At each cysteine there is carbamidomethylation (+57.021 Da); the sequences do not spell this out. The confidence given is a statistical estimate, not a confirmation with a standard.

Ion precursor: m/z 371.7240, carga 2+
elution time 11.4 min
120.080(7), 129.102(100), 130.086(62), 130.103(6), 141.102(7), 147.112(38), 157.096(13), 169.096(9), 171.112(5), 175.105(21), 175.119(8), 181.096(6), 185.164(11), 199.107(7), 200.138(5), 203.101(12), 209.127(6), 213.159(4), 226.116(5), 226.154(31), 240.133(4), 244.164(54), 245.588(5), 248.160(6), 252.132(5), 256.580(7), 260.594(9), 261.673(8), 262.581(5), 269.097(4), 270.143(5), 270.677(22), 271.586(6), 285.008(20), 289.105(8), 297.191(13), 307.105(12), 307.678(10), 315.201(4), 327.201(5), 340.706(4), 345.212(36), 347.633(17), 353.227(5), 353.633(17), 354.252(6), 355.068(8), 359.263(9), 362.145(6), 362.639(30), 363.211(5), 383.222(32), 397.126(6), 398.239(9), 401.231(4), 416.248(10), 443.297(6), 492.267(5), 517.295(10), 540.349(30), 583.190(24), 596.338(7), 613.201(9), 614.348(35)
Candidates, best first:
  KPTAPTK	very high
Modifications: none
Calculated mass: 741.4385 Da
Precursor error: -6.8 ppm
Share of listed intensity explained: 42%
Cleavages seen: 6 of 6
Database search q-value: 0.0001
Source protein: CD2-associated protein (Cd2ap, Q9JLQ0)
Location: 391-397
Precursor neutral mass: 741.433 Da
Order not shown by the fragments: none
Identified fragments: 129.102 (y1-18); 130.086 (y1-17); 147.112 (y1); 209.127 (b2-17); 226.154 (b2); 248.160 (y2); 252.132 (int. PTA-18); 270.143 (int. PTA); 307.678 (y6^2); 327.201 (b3); 345.212 (y3); 363.211 (prec-17^2); 398.239 (b4); 416.248 (y4); 517.295 (y5); 596.338 (b6); 614.348 (y6)

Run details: Source species: Mus musculus. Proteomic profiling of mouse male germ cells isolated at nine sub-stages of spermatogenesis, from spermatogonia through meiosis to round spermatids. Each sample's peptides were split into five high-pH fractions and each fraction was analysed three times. The sample: material: male germ cells; fraction: fraction 2. Digestion: trypsin. Measured on Q Exactive HF (HCD).